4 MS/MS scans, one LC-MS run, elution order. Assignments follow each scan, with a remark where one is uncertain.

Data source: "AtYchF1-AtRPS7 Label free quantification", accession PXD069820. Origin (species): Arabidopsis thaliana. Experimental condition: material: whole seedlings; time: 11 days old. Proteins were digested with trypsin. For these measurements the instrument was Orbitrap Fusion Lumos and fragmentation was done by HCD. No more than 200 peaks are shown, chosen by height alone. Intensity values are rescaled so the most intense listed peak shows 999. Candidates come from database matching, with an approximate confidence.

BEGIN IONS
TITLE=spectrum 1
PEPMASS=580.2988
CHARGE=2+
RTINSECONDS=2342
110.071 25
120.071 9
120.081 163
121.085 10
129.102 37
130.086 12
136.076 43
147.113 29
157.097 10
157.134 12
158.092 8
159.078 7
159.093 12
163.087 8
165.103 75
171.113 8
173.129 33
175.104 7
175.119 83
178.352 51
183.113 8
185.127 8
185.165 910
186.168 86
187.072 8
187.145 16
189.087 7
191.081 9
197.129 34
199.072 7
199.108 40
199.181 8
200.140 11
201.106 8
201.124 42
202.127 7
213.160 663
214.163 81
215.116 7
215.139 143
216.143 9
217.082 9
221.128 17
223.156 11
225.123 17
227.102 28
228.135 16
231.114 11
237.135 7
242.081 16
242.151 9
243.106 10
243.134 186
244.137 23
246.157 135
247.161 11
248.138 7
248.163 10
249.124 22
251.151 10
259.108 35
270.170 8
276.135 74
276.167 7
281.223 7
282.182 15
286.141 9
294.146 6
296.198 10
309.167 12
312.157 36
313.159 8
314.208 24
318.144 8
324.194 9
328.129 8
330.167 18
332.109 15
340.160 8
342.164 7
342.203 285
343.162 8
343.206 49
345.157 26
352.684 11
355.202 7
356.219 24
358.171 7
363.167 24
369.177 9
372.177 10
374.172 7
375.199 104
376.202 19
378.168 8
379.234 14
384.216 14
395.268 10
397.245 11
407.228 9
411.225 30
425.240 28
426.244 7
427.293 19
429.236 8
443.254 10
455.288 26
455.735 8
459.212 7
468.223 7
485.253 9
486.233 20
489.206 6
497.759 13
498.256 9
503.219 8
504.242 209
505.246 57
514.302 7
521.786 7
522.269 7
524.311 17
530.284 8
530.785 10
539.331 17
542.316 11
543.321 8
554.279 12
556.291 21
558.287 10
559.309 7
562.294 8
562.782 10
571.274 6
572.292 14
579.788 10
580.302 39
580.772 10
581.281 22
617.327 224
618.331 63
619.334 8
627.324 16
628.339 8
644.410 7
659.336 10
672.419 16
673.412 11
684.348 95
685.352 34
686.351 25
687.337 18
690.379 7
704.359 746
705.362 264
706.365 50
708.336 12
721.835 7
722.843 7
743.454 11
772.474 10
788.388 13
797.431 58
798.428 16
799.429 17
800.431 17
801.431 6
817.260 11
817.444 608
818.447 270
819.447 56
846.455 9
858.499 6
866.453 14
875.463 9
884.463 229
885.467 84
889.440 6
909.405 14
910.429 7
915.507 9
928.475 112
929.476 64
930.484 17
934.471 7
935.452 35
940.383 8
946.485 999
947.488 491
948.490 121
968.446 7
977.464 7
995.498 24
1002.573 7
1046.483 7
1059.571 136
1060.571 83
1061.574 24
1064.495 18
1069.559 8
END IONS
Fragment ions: 175.119 = y1 | 485.253 = y3 | 556.291 = y4 | 627.324 = y5 | 684.348 = y6 | 797.431 = y7 | 884.463 = y8 | 276.135 = b2 | 363.167 = b3 | 158.092 = y1-NH3 | 468.223 = y3-NH3 | 866.453 = y8-H2O | 995.498 = y9-NH3 | 497.759 = y9-H2O++ | 259.108 = b2-NH3 | 345.157 = b3-H2O | 968.446 = b9-NH3 | 248.138 = a2 | 580.302 = precursor++ | 120.081 = immonium F | 136.076 = immonium Y | 121.085 = immonium F M+1 | 498.256 = y9-H2O++ M+1 | 685.352 = y6 M+1 | 686.351 = y6 M+2 | 798.428 = y7 M+1 | 885.467 = y8 M+1
Top candidate: FQSLGAAFYR, 90%

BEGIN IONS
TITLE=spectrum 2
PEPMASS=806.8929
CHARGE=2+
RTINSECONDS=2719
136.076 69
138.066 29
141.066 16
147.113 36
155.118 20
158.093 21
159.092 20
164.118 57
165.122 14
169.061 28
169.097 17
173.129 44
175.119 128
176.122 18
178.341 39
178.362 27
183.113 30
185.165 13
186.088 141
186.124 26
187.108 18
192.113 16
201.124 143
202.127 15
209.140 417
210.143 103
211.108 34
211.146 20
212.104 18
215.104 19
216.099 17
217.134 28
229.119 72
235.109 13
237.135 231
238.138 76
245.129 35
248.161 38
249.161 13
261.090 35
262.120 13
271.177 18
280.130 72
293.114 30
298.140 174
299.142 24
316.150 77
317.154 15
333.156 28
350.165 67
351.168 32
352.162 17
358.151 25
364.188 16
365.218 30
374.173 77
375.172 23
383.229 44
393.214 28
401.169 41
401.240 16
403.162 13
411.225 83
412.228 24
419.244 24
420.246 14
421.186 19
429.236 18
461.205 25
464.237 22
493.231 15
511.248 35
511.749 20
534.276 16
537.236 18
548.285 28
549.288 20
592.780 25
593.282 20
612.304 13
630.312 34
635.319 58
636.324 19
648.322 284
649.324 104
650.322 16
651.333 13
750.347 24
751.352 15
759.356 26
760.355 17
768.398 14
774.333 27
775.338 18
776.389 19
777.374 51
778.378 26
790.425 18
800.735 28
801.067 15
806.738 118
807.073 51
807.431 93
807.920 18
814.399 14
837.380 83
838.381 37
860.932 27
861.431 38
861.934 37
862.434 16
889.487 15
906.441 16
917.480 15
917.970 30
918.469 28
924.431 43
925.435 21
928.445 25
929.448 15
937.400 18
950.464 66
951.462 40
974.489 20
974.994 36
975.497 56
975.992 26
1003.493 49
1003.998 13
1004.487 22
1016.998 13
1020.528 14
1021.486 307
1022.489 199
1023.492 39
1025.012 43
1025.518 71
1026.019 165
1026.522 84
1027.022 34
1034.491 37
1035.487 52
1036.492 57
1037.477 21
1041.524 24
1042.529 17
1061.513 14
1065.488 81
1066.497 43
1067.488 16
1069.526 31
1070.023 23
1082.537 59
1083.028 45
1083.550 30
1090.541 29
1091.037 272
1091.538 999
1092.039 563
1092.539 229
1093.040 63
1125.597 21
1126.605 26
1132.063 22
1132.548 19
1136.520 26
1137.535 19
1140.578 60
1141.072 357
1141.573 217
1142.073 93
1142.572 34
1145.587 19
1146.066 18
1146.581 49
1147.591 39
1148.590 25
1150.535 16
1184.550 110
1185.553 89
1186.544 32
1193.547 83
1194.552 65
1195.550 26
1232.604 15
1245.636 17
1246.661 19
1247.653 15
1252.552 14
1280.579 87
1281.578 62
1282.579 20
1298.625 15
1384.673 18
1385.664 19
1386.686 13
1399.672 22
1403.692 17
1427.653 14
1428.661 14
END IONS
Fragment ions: 175.119 = y1 | 790.425 = y6 | 889.487 = y7 | 1020.528 = y8 | 1298.625 = y10 | 1399.672 = y11 | 1037.477 = b9 | 1150.535 = b10 | 158.093 = y1-NH3 | 1003.493 = y8-NH3 | 298.140 = b3-NH3 | 1132.548 = b10-H2O | 186.124 = a2 | 136.076 = immonium Y | 176.122 = y1 M+1 | 299.142 = b3-NH3 M+1
Top candidate: NVTDYMVDVIC(cam)KR, 80%; else other, 20%
Apparently also in the isolation window: ANFSGADLSDTLMDR (2+, m/z 806.87): 186.088 = b2 | 333.156 = b3 | 421.186 = y3 | 635.319 = y5 | 750.347 = y6 | 837.380 = y7 | 950.464 = y8 | 1065.488 = y9 | 1136.520 = y10 | 1193.547 = y11 | 1280.579 = y12 | 1427.653 = y13

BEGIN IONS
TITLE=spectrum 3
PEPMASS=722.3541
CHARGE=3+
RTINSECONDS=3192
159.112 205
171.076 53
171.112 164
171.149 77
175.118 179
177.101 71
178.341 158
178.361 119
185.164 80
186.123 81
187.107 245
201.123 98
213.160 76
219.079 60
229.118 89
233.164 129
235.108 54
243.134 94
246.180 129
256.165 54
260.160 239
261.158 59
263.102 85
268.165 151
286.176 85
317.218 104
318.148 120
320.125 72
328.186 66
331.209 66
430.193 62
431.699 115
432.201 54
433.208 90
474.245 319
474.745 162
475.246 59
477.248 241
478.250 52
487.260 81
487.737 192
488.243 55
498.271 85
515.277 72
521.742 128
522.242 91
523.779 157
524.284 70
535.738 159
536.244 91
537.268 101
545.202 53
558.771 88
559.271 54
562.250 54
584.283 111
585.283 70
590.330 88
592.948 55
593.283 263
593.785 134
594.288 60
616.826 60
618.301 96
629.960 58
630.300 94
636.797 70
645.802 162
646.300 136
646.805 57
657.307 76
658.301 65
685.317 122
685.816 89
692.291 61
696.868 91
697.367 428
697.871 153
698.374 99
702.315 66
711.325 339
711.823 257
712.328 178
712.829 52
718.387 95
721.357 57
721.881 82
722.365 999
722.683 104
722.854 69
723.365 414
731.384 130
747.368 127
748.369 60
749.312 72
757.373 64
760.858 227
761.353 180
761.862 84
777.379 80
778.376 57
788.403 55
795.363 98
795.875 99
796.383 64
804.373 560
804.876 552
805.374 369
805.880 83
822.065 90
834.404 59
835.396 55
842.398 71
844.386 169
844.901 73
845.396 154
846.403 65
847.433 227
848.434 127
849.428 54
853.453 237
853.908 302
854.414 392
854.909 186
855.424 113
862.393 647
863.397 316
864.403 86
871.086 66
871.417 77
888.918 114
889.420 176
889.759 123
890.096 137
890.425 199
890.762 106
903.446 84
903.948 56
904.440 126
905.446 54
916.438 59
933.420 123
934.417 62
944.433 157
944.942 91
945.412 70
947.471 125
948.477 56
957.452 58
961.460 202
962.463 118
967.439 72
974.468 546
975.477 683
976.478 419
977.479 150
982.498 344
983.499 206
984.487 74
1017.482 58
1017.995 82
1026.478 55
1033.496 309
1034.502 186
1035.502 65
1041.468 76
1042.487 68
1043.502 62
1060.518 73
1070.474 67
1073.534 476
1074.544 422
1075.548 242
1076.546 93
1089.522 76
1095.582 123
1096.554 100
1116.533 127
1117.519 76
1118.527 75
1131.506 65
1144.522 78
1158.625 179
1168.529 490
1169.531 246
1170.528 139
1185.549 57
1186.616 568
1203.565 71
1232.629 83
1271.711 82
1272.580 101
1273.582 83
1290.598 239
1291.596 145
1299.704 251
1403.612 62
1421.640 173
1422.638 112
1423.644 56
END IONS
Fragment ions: 175.118 = y1 | 584.283 = y4 | 697.367 = y5 | 853.453 = y7 | 982.498 = y8 | 1095.582 = y9 | 1232.629 = y10 | 616.826 = y10++ | 888.918 = y14++ | 592.948 = y14+++ | 1026.478 = y16++ | 261.158 = b2 | 933.420 = b7 | 1070.474 = b8 | 535.738 = b8++ | 685.317 = b11++ | 944.433 = y15-NH3++ | 1017.482 = y16-H2O++ | 233.164 = a2 | 536.244 = b8++ M+1 | 585.283 = y4 M+1 | 685.816 = b11++ M+1 | 698.374 = y5 M+1 | 889.420 = y14++ M+1 | 934.417 = b7 M+1 | 944.942 = y15-NH3++ M+1 | 983.499 = y8 M+1
Top candidate: IFQHEYDHLEGVLFFDR, 90%

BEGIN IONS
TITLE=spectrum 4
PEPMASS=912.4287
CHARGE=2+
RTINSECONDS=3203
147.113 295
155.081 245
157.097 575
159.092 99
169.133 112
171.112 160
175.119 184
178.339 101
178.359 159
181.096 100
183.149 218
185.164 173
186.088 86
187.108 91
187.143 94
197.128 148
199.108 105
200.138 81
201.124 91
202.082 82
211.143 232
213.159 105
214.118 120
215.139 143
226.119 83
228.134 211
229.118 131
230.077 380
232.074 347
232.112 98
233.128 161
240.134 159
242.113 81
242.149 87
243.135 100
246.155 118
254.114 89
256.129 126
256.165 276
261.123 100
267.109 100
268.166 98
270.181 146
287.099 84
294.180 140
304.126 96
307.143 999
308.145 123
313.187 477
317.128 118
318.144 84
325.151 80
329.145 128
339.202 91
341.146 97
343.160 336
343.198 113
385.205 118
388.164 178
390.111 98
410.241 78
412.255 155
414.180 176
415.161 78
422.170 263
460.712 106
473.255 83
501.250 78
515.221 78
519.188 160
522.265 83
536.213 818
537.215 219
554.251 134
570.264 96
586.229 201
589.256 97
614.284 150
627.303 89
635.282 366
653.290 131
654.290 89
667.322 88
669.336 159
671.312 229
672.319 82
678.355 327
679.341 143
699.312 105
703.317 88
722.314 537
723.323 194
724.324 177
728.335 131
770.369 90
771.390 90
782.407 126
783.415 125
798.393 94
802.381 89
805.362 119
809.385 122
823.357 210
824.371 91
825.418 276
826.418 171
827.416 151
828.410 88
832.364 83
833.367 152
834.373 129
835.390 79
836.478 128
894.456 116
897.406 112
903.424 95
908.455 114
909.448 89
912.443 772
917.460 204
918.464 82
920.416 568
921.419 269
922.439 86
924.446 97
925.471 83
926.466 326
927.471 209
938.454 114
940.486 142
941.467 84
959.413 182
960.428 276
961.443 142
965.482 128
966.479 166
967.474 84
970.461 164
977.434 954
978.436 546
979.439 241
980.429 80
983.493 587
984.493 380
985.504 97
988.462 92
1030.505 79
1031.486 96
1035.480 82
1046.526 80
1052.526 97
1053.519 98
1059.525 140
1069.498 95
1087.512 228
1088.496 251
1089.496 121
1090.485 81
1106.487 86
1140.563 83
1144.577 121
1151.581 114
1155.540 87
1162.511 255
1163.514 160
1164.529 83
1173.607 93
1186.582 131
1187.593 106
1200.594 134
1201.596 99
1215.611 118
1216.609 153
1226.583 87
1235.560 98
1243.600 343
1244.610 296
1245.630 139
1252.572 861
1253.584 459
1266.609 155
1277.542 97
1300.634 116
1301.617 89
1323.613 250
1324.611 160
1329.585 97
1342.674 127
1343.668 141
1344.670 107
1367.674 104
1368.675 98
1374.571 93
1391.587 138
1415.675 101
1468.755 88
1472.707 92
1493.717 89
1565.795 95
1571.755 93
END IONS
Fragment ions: 147.113 = y1 | 294.180 = y2 | 1252.572 = y10 | 1323.613 = y11 | 1493.717 = y13 | 232.074 = b2 | 388.164 = b4 | 501.250 = b5 | 669.336 = b7 | 473.255 = a5 | 903.424 = precursor-H2O++ | 1253.584 = y10 M+1 | 1324.611 = y11 M+1
Top candidate: AC(cam)VGLAPENNMIMEFK, 90%